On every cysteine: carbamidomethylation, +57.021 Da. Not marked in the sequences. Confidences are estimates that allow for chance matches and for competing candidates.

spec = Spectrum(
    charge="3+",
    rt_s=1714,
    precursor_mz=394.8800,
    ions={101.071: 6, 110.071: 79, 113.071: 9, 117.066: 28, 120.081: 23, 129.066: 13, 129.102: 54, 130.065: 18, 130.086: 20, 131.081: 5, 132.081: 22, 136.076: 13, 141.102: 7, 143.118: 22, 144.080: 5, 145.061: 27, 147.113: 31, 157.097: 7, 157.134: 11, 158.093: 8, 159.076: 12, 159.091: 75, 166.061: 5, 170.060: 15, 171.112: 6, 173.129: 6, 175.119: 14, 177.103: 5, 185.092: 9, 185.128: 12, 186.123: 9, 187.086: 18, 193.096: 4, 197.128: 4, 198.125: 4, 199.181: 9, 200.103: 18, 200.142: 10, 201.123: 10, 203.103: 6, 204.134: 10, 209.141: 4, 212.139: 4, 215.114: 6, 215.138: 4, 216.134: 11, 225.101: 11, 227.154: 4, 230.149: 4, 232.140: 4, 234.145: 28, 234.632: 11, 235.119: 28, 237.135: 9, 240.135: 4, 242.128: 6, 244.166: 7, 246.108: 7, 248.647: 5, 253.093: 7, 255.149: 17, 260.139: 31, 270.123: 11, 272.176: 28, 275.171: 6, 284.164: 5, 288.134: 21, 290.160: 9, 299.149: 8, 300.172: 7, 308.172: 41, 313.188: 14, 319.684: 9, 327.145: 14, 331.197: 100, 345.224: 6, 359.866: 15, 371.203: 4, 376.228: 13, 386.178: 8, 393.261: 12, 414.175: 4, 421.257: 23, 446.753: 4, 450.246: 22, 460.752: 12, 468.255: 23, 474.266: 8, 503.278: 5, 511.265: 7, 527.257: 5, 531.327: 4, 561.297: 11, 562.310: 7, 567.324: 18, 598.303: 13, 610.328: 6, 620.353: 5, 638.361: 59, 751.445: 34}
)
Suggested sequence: SGTWLAVHPSK
Est. probability: 99%
Calculated mass: 1181.6193 Da | Bond coverage: 9 of 10 | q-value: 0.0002 | Observed mass: 1181.618 Da
Assigned peaks: 147.11 (y1) | 234.15 (y2) | 331.20 (y3) | 468.26 (y4) | 234.63 (y4^2) | 567.32 (y5) | 284.16 (y5^2) | 638.36 (y6) | 319.68 (y6^2) | 751.45 (y7) | 376.23 (y7^2) | 145.06 (b2) | 246.11 (b3) | 129.10 (y1-H2O) | 130.09 (y1-NH3) | 216.13 (y2-H2O) | 313.19 (y3-H2O) | 157.10 (y3-H2O^2) | 450.25 (y4-H2O) | 620.35 (y6-H2O) | 460.75 (y8-NH3^2) | 414.18 (b4-H2O) | 527.26 (b5-H2O) | 598.30 (b6-H2O) | 117.07 (a2) | 131.08 (internal-GT-CO) | 143.12 (internal-AV-CO) | 157.13 (internal-LA-CO) | 159.08 (internal-GT) | 171.11 (internal-AV) | 185.09 (internal-PS) | 185.13 (internal-LA) | 209.14 (internal-VH-CO) | 235.12 (internal-HP) | 237.14 (internal-VH) | 260.14 (internal-TW-CO) | 270.12 (internal-TW-H2O) | 272.18 (internal-WL-CO) | 288.13 (internal-TW) | 300.17 (internal-WL) | 308.17 (internal-AVH) | 421.26 (internal-LAVH) | 110.07 (imm H) | 159.09 (imm W)

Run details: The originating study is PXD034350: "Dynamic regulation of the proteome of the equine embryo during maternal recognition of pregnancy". This one is from Equus caballus. Recorded for this sample: material: embryo (conceptus). The peptides result from digestion with trypsin. Fragmentation was carried out by HCD, with Q Exactive HF as the instrument.